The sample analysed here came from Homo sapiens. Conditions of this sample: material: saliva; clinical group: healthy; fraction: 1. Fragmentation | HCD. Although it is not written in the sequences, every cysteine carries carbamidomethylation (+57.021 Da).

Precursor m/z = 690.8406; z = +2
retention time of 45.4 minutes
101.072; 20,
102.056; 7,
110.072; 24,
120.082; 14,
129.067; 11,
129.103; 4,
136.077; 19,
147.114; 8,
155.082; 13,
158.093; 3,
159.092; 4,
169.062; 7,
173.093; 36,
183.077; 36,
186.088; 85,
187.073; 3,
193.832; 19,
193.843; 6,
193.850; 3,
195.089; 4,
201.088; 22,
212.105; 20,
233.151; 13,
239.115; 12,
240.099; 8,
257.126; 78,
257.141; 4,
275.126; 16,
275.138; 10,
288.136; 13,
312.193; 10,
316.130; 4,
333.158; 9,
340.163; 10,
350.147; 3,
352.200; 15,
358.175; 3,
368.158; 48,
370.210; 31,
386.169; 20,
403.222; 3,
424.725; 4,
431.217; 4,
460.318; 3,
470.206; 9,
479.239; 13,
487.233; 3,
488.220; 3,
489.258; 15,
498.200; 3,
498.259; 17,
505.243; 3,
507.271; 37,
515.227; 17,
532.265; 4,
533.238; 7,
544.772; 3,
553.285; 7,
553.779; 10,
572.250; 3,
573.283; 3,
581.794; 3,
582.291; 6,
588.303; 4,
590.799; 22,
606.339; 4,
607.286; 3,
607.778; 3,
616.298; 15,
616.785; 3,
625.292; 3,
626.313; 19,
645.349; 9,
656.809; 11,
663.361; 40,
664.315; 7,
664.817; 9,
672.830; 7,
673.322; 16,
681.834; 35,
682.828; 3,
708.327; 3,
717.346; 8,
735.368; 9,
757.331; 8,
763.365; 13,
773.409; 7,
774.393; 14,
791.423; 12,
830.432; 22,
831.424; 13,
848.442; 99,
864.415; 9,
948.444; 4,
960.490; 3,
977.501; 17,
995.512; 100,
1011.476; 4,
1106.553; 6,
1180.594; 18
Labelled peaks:
y2 +TL: 233.151
y3 +H: 370.210
y4 +H: 507.271
y5 +V: 606.339
y6 +G: 663.361
y7 +Q: 791.423
y8 +G: 848.442
y8++: 424.725
y9 +F: 995.512
y9++: 498.259
y11 +GQ: 1180.594
y11++: 590.799
y12++ +A: 626.313
b2 +EA: 201.088
b4 +GQ: 386.169
b5 +F: 533.238
b10: 1011.476
b12++ +HT: 625.292
y3-H2O: 352.200
y4-H2O: 489.258
y6-H2O: 645.349
y7-H2O: 773.409
y7-NH3: 774.393
y8-H2O: 830.432
y9-H2O: 977.501
y10-NH3: 1106.553
y10-H2O++: 553.285
y10-NH3++: 553.779
y11-H2O++: 581.794
y11-NH3++: 582.291
b2-H2O: 183.077
b3-H2O: 240.099
b4-H2O: 368.158
b5-H2O: 515.227
b6-H2O: 572.250
b8-H2O: 757.331
b12-NH3++: 616.785
a1: 102.056
a2: 173.093
a4: 358.175
a5: 505.243
parent-H2O++: 681.834
internal AG: 129.067
internal GQ-CO: 158.093
internal GQ: 186.088
internal HT: 239.115
internal AGQ: 257.126
internal HH: 275.126
internal GQF: 333.158
internal GVHH: 431.217
immonium Q: 101.072
immonium H: 110.072
immonium F: 120.082
ID: EAGQFGQGVHHTL [99%]
Modifications: none
Molecular formula: C60H89N19O19
Share of listed intensity explained: 76%
Backbone bonds with an ion: 11 of 12
Protein match: Suprabasin (SBSN, Q6UWP8)
Organism: Homo sapiens
Neutral mass: 1379.667 Da
Stretches of unproven order: G3-Q4